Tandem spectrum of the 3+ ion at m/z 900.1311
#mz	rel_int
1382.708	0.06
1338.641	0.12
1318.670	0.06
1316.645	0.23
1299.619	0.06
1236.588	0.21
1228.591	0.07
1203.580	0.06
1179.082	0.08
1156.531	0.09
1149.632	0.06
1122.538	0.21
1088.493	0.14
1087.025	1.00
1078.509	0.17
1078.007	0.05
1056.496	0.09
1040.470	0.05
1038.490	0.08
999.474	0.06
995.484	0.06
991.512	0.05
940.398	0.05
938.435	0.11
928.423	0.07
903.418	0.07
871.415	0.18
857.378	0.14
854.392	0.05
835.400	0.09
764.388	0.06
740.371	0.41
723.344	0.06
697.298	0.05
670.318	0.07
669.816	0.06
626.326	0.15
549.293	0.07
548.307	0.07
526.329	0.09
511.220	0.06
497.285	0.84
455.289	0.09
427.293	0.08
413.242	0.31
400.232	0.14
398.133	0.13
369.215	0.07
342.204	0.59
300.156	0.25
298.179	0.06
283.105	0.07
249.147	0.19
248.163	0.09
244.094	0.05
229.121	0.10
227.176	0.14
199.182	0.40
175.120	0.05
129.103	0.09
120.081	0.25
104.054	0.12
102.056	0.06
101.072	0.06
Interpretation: LIDLAPSIAGFFDPNNGGLSQTAETK plus a sodium ion in place of a proton (+21.982 Da), site not determined - 40% / other - 60%
Explained peaks:
- Imm-Q, 101.07
- Imm-E, 102.06
- Imm-F, 120.08
- y(1)-H2O, 129.10
- a(2), 199.18
- b(2), 227.18
- int. ID, 229.12
- y(2), 248.16
- int. PSI, 298.18
- int. DLA, 300.16
- b(3), 342.20
- int. LAPS, 369.22
- int. IDLA, 413.24
- a(4), 427.29
- b(4), 455.29
- b(5), 526.33
- y(5), 549.29
- y(7), 764.39
- y(18)²⁺, 938.44
- y(10), 991.51
- y(20)²⁺, 1038.49
- y(21)-H2O²⁺, 1078.01
- y(21)-NH3²⁺, 1078.51
- y(21)²⁺, 1087.03
- y(22)²⁺, 1122.54
- y(23)²⁺, 1179.08
- y(24)²⁺, 1236.59
- y(13)-NH3, 1299.62
- y(13), 1316.65
- b(13), 1382.71

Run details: The material is from Acididesulfobacillus acetoxydans. For digestion, trypsin was used. Run on Orbitrap Exploris 480, fragmented with HCD.